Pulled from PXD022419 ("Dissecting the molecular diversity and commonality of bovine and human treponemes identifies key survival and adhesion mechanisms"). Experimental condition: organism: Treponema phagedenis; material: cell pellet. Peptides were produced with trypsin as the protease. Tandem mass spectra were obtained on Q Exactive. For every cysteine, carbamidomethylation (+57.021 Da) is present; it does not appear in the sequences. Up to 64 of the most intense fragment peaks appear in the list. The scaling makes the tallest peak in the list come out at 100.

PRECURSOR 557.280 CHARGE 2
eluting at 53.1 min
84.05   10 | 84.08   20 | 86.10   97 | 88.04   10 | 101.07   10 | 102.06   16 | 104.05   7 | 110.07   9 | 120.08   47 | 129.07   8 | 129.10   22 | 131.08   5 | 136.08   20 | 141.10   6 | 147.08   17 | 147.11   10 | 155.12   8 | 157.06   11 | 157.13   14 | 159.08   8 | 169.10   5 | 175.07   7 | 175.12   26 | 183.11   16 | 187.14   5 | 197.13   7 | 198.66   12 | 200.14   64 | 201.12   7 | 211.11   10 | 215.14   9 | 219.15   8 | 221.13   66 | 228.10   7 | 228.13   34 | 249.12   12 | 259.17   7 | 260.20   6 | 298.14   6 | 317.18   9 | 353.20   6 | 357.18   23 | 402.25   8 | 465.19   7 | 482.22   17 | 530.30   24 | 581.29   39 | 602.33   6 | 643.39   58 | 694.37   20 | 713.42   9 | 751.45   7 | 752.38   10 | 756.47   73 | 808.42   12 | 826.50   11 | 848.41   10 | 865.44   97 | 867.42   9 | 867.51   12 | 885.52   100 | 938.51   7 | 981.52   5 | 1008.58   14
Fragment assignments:
| m/z | ion |
|---|---|
| 175.12 | y1 +R |
| 482.22 | y3 +CF |
| 581.29 | y4 +V |
| 694.37 | y5 +I |
| 808.42 | y6 +N |
| 865.44 | y7 +G |
| 249.12 | b2 +TF |
| 465.19 | y3-NH3 |
| 848.41 | y7-NH3 |
| 221.13 | a2 |
| 86.10 | imm L/I |
| 120.08 | imm F |
Sequence: TFGNIVCFR
Confidence in the match: 99%
Also possible: none close
Share of listed intensity explained: 36%
Bonds covered: 6 of 8
Precursor neutral mass: 1112.545 Da
Residues the ladder does not order: T1-F2, C7-F8
Probably mixed in: NLEILQNIR (2+), giving b2 228.13, b3 357.18, y3 402.25, y4 530.30, y5 643.39, y6 756.47, y7 885.52